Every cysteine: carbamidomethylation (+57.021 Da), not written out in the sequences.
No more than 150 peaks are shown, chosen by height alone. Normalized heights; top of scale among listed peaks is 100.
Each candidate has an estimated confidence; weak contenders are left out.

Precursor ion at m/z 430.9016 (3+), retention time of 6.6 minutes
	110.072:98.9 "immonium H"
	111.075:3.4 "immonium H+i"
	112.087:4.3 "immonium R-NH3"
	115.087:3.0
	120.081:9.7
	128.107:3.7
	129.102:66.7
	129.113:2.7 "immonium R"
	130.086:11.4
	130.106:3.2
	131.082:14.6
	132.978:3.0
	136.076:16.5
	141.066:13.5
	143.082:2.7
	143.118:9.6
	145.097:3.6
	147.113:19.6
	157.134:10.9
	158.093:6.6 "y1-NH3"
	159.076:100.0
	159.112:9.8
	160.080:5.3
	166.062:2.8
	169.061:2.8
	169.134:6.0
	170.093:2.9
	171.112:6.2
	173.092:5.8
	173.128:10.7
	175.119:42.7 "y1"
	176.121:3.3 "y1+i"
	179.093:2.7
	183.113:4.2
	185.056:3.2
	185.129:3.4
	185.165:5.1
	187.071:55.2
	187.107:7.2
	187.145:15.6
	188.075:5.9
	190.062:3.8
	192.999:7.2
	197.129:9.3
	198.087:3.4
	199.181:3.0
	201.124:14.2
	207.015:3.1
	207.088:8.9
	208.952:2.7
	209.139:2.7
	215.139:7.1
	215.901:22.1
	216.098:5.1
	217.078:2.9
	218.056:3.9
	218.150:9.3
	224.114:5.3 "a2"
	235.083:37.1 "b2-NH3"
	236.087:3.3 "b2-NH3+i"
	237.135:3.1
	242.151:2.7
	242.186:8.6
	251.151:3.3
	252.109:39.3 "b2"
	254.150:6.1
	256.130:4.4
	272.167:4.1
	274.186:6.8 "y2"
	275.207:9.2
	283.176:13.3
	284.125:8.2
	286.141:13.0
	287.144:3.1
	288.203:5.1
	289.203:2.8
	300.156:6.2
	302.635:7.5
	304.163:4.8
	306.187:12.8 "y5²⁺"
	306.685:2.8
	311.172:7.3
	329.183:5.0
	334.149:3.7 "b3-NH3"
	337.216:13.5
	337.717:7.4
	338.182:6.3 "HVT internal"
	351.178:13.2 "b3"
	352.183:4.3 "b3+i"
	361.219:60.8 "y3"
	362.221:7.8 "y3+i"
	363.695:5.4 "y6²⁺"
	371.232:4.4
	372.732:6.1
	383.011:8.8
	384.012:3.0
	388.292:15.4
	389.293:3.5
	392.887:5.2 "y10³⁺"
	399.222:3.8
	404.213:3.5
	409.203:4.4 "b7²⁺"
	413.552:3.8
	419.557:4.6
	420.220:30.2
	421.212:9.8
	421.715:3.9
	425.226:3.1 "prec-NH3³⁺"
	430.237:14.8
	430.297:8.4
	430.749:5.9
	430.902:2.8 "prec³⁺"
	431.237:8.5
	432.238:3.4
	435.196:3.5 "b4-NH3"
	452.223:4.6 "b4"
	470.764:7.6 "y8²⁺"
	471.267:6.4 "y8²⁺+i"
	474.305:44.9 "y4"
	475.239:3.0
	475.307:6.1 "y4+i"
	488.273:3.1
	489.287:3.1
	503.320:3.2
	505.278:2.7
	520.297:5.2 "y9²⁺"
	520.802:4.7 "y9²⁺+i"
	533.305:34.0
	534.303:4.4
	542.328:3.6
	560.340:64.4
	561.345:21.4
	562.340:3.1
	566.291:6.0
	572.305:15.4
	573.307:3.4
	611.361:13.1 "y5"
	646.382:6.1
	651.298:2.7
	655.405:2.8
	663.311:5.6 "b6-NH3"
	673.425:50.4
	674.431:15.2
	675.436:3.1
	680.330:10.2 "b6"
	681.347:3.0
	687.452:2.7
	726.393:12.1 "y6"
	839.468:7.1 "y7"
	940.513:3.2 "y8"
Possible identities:
1. NHVTLDHISVR, confident
Modifications: none
Formula: C55H91N19O17
Calculated monoisotopic mass: 1289.6840 Da
Precursor mass error: -0.8 ppm
Backbone bonds with an ion: 10 of 10
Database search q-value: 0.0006
Precursor neutral mass: 1289.683 Da
Stretches of unproven order: none

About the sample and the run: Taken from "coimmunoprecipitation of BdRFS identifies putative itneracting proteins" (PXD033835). Sample source (organism): Brachypodium distachyon. The sample: material: leaf; health: healthy; extract: co-immunoprecipitation eluate, in-gel trypsin digest. Proteins were digested with trypsin. Acquired on Q Exactive HF with HCD.